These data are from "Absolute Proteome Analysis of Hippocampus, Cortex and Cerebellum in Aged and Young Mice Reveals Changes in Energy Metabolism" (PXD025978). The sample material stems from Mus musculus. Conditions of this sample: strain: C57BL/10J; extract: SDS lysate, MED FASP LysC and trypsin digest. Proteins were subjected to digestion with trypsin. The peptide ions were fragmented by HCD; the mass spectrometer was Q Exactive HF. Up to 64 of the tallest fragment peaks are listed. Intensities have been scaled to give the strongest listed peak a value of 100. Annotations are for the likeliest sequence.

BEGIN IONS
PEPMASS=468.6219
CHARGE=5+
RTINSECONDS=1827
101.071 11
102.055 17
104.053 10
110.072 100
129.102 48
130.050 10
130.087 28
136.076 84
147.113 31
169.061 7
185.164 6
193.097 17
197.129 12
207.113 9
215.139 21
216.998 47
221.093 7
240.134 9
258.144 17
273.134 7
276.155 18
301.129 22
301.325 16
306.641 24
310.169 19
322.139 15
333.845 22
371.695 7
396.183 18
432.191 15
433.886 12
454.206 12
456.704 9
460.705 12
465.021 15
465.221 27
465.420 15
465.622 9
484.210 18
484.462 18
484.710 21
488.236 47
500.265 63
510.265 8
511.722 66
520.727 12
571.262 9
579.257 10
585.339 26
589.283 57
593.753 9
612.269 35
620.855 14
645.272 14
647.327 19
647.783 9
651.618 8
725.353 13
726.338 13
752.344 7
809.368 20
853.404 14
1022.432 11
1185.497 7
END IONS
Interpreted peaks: 101.071 (immonium Q), 102.055 (a1), 104.053 (immonium M), 110.072 (immonium H), 129.102 (y1-18), 130.087 (y1-17), 136.076 (immonium Y), 147.113 (y1), 215.139 (a2), 258.144 (y2-17), 273.134 (internal YH-28), 301.129 (internal YH), 333.845 (y8^3), 433.886 (y10^3), 454.206 (b7-18^2), 465.021 (prec-18^5), 465.221 (prec-17^5), 465.420 (prec-17^5+i), 465.622 (prec-17^5+2i), 500.265 (y8^2), 510.265 (b4-18), 511.722 (b8-18^2), 520.727 (b8^2), 647.327 (b5-18), 725.353 (internal PDRQDI), 1022.432 (b8-18), 1185.497 (b9-18)
Best match: ELERHMEDYHPDRQDIQK
Probability: 0.60
Precursor neutral mass: 2338.073 Da